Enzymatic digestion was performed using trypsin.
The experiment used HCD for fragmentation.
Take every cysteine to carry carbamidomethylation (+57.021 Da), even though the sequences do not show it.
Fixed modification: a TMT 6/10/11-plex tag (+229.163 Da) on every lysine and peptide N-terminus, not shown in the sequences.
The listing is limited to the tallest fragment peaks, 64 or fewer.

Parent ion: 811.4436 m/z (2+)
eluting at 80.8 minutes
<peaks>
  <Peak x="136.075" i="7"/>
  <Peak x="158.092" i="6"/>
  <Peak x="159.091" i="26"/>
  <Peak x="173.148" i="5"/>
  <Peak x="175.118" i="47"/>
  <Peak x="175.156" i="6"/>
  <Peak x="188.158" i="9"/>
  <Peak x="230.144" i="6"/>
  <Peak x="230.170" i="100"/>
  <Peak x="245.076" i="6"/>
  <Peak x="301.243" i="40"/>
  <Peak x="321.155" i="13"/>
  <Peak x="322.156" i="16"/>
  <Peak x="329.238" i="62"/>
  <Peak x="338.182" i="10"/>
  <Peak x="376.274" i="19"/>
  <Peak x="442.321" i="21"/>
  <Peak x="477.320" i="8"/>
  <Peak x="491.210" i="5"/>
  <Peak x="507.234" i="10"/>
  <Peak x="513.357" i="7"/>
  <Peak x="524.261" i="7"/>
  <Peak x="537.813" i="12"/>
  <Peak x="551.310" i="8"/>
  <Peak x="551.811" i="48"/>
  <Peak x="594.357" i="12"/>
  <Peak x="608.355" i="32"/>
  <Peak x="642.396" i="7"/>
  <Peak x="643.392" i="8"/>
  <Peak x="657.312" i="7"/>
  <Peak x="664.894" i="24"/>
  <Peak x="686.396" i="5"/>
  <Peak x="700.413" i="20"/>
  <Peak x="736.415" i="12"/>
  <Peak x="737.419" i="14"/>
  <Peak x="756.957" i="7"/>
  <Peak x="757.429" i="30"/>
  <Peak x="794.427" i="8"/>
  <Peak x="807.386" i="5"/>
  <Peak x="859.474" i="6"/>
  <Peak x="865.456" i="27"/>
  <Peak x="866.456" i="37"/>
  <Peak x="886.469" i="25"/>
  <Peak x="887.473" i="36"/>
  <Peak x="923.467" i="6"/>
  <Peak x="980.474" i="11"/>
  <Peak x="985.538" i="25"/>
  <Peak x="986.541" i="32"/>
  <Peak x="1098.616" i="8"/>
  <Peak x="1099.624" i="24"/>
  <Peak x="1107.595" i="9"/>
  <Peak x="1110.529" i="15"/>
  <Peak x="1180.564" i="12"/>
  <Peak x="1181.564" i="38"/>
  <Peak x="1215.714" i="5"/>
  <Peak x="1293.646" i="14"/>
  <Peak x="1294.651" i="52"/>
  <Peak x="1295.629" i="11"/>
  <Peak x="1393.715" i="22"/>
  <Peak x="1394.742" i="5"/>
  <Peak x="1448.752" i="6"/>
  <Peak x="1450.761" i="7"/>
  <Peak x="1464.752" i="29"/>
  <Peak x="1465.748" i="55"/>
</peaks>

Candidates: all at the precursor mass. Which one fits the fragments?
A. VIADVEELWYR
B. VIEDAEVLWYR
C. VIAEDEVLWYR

Answer: C
The b and y ion matches total 10 for A, 14 for B and 16 for C.

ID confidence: high, 99%
Peak labels: {"230.170": "tag ion", "329.238": "b1", "175.118": "y1", "301.243": "a1", "757.429": "b5", "865.456": "y6", "159.091": "Imm-W", "886.469": "b6", "985.538": "b7", "442.321": "b2", "1293.646": "y10", "321.155": "y2-NH3", "736.415": "y5", "1180.564": "y9", "980.474": "y7", "507.234": "y3-NH3", "338.182": "y2", "1098.616": "b8", "513.357": "b3", "524.261": "y3", "642.396": "b4", "136.075": "Imm-Y", "158.092": "y1-NH3"}